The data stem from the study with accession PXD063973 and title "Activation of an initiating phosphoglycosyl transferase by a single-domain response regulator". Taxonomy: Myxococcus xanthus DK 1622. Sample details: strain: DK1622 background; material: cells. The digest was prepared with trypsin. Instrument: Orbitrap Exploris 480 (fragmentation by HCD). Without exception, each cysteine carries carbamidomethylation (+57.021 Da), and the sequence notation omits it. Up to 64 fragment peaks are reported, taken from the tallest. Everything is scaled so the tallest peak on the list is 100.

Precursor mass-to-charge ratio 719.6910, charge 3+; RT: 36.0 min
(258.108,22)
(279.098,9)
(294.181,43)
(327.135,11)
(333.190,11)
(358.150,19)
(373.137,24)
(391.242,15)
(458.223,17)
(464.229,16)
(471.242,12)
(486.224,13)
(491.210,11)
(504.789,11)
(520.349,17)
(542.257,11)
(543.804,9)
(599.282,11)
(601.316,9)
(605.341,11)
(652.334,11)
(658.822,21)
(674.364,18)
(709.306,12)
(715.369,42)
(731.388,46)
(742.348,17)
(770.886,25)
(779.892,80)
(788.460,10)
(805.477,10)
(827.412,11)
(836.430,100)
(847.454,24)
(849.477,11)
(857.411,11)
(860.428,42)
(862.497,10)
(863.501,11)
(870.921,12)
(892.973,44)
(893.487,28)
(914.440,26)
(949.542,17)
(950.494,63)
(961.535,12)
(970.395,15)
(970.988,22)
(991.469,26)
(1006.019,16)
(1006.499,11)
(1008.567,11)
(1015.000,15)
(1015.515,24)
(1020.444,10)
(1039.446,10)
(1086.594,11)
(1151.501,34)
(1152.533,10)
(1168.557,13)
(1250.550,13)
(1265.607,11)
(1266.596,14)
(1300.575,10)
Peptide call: GAEDLLELDDHSGAVDLLFK [very likely, 90%]
Mods: none | Elemental formula: C95H149N23O34 | Error: -5.8 ppm | Matched intensity: 51% | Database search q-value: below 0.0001 | Source protein: TPR domain protein (MXAN_3017, Q1D7Z7) | Residues: 177-196
Assigned peaks:
- 258.11: b3
- 294.18: y2
- 373.14: b4
- 458.22: a5
- 471.24: internal-EDLL
- 486.22: b5
- 520.35: y4
- 543.80: y10(2+)
- 601.32: y11(2+)
- 658.82: y12(2+)
- 715.37: y13(2+)
- 770.89: y14-18(2+)
- 779.89: y14(2+)
- 788.46: y7-17
- 805.48: y7
- 827.41: y15-18(2+)
- 836.43: y15(2+)
- 862.50: y8
- 863.50: y8 13C
- 892.97: y16(2+)
- 949.54: y9
- 950.49: y17(2+)
- 1006.02: y18-18(2+)
- 1006.50: y18-17(2+)
- 1015.00: y18(2+)
- 1086.59: y10
Probably mixed in: EVAPGLGTALVCMEGPIMASR, 3+, precursor 720.36. Ions: y3 333.19, y4 464.23, y6 674.36, y7 731.39, y8 860.43, y9 991.47, b11 1008.57, y10 1151.50